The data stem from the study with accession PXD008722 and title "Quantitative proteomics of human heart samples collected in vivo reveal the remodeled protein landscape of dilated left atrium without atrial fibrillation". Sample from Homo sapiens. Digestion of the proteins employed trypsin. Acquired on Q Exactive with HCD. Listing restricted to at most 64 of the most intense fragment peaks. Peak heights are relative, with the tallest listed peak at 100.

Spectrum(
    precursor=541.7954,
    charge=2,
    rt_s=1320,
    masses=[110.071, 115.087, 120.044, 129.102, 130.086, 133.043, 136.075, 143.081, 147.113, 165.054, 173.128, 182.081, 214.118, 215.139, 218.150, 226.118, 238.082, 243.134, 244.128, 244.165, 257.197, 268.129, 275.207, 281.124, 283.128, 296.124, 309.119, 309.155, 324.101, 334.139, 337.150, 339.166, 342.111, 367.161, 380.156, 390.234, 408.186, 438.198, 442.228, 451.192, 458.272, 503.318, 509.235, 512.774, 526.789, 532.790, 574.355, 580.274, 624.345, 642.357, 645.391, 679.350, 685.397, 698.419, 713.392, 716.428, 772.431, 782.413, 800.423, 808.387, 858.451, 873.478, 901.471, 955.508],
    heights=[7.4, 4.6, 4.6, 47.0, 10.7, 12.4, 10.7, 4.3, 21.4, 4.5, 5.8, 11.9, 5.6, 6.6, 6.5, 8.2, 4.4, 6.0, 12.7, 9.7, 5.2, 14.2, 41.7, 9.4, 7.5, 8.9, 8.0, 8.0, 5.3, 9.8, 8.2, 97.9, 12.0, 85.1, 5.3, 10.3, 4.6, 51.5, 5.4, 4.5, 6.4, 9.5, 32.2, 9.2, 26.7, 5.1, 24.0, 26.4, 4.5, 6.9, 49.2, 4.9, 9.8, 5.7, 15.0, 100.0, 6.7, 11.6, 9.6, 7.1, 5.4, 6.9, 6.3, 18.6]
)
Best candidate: EIEHALKDK (0.95)
PTMs: none
Elemental formula: C47H79N13O16
Error: -0.5 ppm
Species: Homo sapiens
Observed mass: 1081.576 Da
Residues the ladder does not order: E1-I2, E3-H4, K7-D8
What each peak is:
147.113	y(1) +K
390.234	y(3) +KD
503.318	y(4) +L
574.355	y(5) +A
243.134	b(2) +EI
509.235	b(4) +EH
580.274	b(5) +A
129.102	y(1)-H2O
130.086	y(1)-NH3
244.128	y(2)-H2O
215.139	a(2)
532.790	parent-H2O 2+
110.071	Imm-H